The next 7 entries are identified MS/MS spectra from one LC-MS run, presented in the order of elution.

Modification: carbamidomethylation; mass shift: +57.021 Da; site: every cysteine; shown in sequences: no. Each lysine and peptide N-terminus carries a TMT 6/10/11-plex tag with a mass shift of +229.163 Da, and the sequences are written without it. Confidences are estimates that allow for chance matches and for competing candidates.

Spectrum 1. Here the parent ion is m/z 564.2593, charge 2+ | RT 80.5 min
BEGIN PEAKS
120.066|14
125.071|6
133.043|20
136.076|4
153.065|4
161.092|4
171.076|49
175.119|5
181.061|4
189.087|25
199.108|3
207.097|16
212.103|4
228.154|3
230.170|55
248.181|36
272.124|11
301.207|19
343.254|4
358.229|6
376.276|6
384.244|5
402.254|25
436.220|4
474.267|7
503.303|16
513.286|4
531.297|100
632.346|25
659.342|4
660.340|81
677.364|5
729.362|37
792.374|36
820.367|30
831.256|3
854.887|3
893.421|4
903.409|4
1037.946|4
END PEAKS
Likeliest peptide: ATEECTST
Est. probability: 99%
Explained intensity: 68%
Residues the ladder does not order: none
Fragment assignments:
* 531.297 = b3
* 660.340 = b4
* 230.170 = cleaved tag
* 792.374 = a5
* 820.367 = b5
* 632.346 = a4
* 189.087 = y2-18
* 402.254 = b2
* 133.043 = imm(C(cam))
* 301.207 = b1
* 503.303 = a3
* 207.097 = y2
* 120.066 = y1
* 384.244 = b2-18
* 903.409 = b6-18
* 513.286 = b3-18

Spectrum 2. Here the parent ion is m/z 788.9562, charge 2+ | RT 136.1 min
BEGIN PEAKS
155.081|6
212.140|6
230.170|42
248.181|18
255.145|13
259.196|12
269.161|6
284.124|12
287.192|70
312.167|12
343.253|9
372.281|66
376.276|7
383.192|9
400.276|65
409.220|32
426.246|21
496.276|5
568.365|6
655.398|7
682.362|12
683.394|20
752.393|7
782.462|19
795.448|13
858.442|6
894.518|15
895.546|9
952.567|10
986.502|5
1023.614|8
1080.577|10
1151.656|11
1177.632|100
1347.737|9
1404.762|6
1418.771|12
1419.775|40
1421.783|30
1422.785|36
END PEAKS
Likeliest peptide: GLPGEVLGAQPGPR
Est. probability: 99%
Explained intensity: 74%
Residues the ladder does not order: G4-E5, A9-Q10, P11-R14
Fragment assignments:
* 1177.632 = y12
* 287.192 = b1
* 372.281 = a2
* 400.276 = b2
* 230.170 = cleaved tag
* 409.220 = y4-17
* 426.246 = y4
* 683.394 = b5
* 782.462 = b6
* 894.518 = y9
* 255.145 = y2-17
* 795.448 = y8
* 284.124 = int PGE
* 312.167 = y3-17
* 259.196 = a1
* 682.362 = y7
* 1151.656 = b10
* 952.567 = b8
* 1080.577 = y11
* 895.546 = b7
* 383.192 = int PGEV
* 655.398 = a5
* 155.081 = int PG
* 496.276 = int PGEVL

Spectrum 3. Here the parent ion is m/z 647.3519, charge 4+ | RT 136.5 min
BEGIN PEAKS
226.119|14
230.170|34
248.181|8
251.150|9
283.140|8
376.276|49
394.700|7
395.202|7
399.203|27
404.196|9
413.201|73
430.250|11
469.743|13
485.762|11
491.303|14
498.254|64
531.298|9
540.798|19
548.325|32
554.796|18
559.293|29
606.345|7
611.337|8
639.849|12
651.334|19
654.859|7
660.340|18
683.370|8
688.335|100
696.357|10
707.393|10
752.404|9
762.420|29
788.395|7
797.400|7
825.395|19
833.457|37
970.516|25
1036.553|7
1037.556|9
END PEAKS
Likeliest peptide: AEEEHLGILGPQLHADVGDK
Est. probability: 99%
Explained intensity: 82%
Residues the ladder does not order: A1-E2, P11-Q12, D16-V17
Fragment assignments:
* 688.335 = b4
* 413.201 = b5(2+)
* 498.254 = b7(2+)
* 376.276 = y1
* 833.457 = y6
* 230.170 = cleaved tag
* 548.325 = y3
* 559.293 = b3
* 762.420 = y5
* 970.516 = y7
* 825.395 = b5
* 554.796 = b8(2+)
* 660.340 = a4
* 226.119 = int PQ
* 491.303 = y2
* 469.743 = b6(2+)
* 639.849 = b10(2+)
* 430.250 = b2
* 485.762 = y7(2+)
* 752.404 = b12(2+)
* 251.150 = int HL
* 404.196 = b5-18(2+)
* 683.370 = y11(2+)
* 283.140 = int GPQ
* 611.337 = b9(2+)
* 797.400 = a5
* 654.859 = y10(2+)
Likely also present: GTFATLSELHCDK (3+, m/z 646.35): b4 606.345, y3 651.334, b5 707.393, y4 788.395, b8 1036.553

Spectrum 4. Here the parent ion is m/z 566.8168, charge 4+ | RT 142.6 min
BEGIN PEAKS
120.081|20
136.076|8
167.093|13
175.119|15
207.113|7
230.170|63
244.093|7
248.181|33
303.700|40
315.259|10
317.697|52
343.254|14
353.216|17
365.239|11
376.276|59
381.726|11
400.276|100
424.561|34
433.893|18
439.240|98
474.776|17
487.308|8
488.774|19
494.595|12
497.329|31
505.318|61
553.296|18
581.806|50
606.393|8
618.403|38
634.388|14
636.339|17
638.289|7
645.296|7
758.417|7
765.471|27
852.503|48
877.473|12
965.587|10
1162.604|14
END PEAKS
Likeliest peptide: LGPHAGDVEGHLSFLEK
Est. probability: 99%
Explained intensity: 80%
Residues the ladder does not order: none
Fragment assignments:
* 400.276 = b2
* 439.240 = b7(2+)
* 230.170 = cleaved tag
* 505.318 = y2
* 376.276 = y1
* 317.697 = b4(2+)
* 581.806 = b10(2+)
* 852.503 = y5
* 618.403 = y3
* 497.329 = b3
* 765.471 = y4
* 120.081 = imm(F)
* 488.774 = b8(2+)
* 553.296 = b9(2+)
* 433.893 = b11(3+)
* 636.339 = y9-17(2+)
* 353.216 = b5(2+)
* 343.254 = b1
* 1162.604 = b10
* 634.388 = b4
* 877.473 = b7
* 381.726 = b6(2+)
* 315.259 = a1
* 965.587 = y6
* 606.393 = a4
* 487.308 = y2-18
* 244.093 = int AGD

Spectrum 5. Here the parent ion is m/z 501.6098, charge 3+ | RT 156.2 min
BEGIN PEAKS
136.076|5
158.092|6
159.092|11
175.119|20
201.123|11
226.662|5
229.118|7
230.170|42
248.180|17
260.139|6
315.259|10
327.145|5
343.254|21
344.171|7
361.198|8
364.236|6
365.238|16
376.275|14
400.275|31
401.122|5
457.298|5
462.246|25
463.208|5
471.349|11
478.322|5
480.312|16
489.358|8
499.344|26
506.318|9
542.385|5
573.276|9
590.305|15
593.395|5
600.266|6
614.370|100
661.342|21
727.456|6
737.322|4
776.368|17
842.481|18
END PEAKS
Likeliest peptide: LGVDLDAQTWR
Est. probability: 99%
Explained intensity: 74%
Residues the ladder does not order: none
Fragment assignments:
* 614.370 = b4
* 230.170 = cleaved tag
* 400.275 = b2
* 499.344 = b3
* 462.246 = y3
* 343.254 = b1
* 661.342 = y5
* 175.119 = y1
* 842.481 = b6
* 776.368 = y6
* 590.305 = y4
* 159.092 = imm(W)
* 471.349 = a3
* 201.123 = int DL-28
* 315.259 = a1
* 573.276 = y4-17
* 361.198 = y2
* 344.171 = y2-17
* 229.118 = int DL
* 727.456 = b5
* 158.092 = y1-17

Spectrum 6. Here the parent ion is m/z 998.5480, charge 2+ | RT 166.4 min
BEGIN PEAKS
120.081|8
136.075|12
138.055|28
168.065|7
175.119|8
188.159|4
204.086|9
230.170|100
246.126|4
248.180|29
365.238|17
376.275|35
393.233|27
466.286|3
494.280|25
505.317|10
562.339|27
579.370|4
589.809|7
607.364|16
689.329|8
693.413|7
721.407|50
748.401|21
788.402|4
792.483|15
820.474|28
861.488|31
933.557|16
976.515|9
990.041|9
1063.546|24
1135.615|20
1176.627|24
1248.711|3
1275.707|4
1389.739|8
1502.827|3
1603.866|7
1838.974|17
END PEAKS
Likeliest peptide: YTLNVLSDLGEGEK
Est. probability: 90%
Explained intensity: 81%
Residues the ladder does not order: G10-E11
Fragment assignments:
* 230.170 = cleaved tag
* 721.407 = b4
* 376.275 = y1
* 861.488 = y6
* 820.474 = b5
* 562.339 = y3
* 393.233 = b1
* 494.280 = b2
* 1176.627 = y9
* 1063.546 = y8
* 748.401 = y5
* 1135.615 = b8
* 365.238 = a1
* 933.557 = b6
* 607.364 = b3
* 792.483 = a5
* 136.075 = imm(Y)
* 505.317 = y2
* 976.515 = y7
* 990.041 = parent-17(2+)
* 1389.739 = y11
* 1603.866 = y13
* 693.413 = a4
* 579.370 = a3
* 1275.707 = y10
* 1502.827 = y12
* 466.286 = a2
* 1248.711 = b9

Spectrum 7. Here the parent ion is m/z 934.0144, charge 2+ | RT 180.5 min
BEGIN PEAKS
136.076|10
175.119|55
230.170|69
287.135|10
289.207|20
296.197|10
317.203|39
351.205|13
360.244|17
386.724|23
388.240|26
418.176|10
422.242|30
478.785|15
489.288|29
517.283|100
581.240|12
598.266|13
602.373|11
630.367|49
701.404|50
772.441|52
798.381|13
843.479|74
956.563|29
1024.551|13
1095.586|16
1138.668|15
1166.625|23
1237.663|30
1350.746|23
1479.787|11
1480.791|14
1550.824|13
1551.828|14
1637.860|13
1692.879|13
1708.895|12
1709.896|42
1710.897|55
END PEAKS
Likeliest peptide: SAELAAALLSIYMER
Est. probability: 99%
Explained intensity: 79%
Residues the ladder does not order: S10-I11, Y12-E14
Fragment assignments:
* 517.283 = b3
* 843.479 = b7
* 230.170 = cleaved tag
* 175.119 = y1
* 772.441 = b6
* 701.404 = b5
* 630.367 = b4
* 317.203 = b1
* 1237.663 = y11
* 956.563 = b8
* 489.288 = a3
* 388.240 = b2
* 1350.746 = y12
* 1166.625 = y10
* 289.207 = a1
* 360.244 = a2
* 1095.586 = y9
* 1138.668 = b10-18
* 1480.791 = y13 isotope
* 1551.828 = y14 isotope
* 1550.824 = y14
* 598.266 = y4
* 1024.551 = y8
* 798.381 = y6
* 581.240 = y4-17
* 1479.787 = y13
* 602.373 = a4
* 418.176 = y3-17
* 287.135 = y2-17
* 136.076 = imm(Y)

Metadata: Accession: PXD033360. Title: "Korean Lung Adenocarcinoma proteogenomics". Sample origin: Homo sapiens. Sample conditions: material: lung tissue; clinical group: never-smoker lung adenocarcinoma without EGFR or ALK alteration; extract: tryptic peptides, high-pH reversed-phase fraction, global proteome; fraction: 21. Digestion: trypsin. Recorded with HCD fragmentation (instrument: Q Exactive).